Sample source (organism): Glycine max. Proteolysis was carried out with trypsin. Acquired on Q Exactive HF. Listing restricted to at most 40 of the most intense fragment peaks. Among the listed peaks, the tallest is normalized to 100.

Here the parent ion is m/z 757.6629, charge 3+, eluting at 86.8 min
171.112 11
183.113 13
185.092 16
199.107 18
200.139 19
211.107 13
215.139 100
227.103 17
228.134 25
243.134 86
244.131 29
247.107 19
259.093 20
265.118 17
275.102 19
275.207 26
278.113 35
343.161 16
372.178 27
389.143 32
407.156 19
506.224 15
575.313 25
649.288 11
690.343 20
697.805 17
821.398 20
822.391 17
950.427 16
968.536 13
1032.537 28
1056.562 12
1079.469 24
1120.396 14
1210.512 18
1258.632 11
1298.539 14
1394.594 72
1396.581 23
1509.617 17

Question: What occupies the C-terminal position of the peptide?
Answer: Residue: lysine (K).

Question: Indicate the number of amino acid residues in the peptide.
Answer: The peptide is 19 residues long.

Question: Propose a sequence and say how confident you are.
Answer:
* IEEYNLDPSMEEMDNADKK, very high

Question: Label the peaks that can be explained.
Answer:
PS internal: 185.092
NL-CO internal: 200.139
a2: 215.139
NL internal: 228.134
b2: 243.134
DK internal: 244.131
EE internal: 259.093
y2: 275.207
YN internal: 278.113
NLD internal: 343.161
b3: 372.178
EYN-H2O internal: 389.143
EYN internal: 407.156
YNLD internal: 506.224
y5: 575.313
b5: 649.288
y6: 690.343
y12 2+: 697.805
y7: 821.398
y8: 950.427
y9: 1079.469
y10: 1210.512
y12: 1394.594
y13: 1509.617

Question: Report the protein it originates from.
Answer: Patatin (LOC100802647, I1KJJ3), residues 310 to 328.